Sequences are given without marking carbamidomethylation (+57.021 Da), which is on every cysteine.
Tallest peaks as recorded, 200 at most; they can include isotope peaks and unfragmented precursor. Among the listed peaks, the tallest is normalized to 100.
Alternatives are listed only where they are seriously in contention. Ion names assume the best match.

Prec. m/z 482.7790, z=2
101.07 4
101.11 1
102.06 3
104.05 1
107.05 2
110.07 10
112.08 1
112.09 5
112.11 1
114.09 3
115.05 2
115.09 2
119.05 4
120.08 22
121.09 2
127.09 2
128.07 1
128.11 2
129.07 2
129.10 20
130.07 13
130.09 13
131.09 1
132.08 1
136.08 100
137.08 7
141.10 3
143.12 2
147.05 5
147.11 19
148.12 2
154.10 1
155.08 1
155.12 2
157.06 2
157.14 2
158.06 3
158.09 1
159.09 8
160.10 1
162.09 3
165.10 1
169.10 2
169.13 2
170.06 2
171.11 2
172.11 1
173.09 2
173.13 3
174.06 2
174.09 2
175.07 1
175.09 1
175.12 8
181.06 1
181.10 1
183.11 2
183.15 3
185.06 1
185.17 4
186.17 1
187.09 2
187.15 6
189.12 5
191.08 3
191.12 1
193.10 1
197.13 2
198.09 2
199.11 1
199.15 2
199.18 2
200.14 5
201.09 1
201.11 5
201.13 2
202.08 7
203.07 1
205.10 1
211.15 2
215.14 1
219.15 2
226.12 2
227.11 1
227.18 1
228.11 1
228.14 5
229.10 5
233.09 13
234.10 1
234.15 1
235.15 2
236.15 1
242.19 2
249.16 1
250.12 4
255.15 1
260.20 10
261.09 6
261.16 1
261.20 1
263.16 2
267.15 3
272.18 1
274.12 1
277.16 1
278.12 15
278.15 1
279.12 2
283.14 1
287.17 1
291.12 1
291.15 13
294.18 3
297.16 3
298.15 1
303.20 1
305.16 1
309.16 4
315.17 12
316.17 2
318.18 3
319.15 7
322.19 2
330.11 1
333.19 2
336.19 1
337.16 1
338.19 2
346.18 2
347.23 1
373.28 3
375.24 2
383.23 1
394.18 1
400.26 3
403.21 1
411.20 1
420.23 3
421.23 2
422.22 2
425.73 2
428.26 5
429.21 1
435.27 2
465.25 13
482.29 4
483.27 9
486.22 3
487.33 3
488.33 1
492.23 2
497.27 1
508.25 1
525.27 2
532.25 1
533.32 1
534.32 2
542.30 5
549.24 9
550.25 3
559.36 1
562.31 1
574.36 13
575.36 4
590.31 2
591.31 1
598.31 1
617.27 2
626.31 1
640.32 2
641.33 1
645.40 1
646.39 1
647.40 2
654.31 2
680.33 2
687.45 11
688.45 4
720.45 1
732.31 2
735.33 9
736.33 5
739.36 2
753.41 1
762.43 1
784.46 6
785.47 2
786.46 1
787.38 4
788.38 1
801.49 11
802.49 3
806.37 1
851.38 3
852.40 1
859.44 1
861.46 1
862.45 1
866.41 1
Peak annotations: 147.11 -> y1; 260.20 -> y2; 373.28 -> y3; 487.33 -> y4; 574.36 -> y5; 687.45 -> y6; 801.49 -> y7; 278.12 -> b2; 129.10 -> y1-18; 130.09 -> y1-17; 242.19 -> y2-18; 784.46 -> y7-17; 261.09 -> b2-17; 250.12 -> a2; 297.16 -> int NIS-18; 315.17 -> int NIS; 428.26 -> int ISNI; 101.11 -> immonium K; 136.08 -> immonium Y; 131.09 -> y1-17 M+1; 137.08 -> immonium Y M+1; 148.12 -> y1 M+1; 261.20 -> y2 M+1; 279.12 -> b2 M+1; 575.36 -> y5 M+1; 688.45 -> y6 M+1; 785.47 -> y7-17 M+1; 786.46 -> y7-17 M+2; 802.49 -> y7 M+1
Proposed peptide: YNISNILK
Confidence in the match: confident
Calculated monoisotopic mass: 963.5389 Da
Error: +4.7 ppm
Explained intensity: 39%
Bonds covered: 7 of 7
Protein: Enoyl-CoA delta isomerase 2, mitochondrial (A0A8R2ARG0)
Residues: 77-84
Observed mass: 963.543 Da

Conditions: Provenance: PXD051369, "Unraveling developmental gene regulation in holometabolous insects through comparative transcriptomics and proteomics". Derived from Bombyx mori. Sample details: material: whole animal; time: egg, freshly laid (white); stage: egg. The peptides come from proteins digested with trypsin. Note that the data were acquired on Orbitrap Exploris 480 with HCD fragmentation.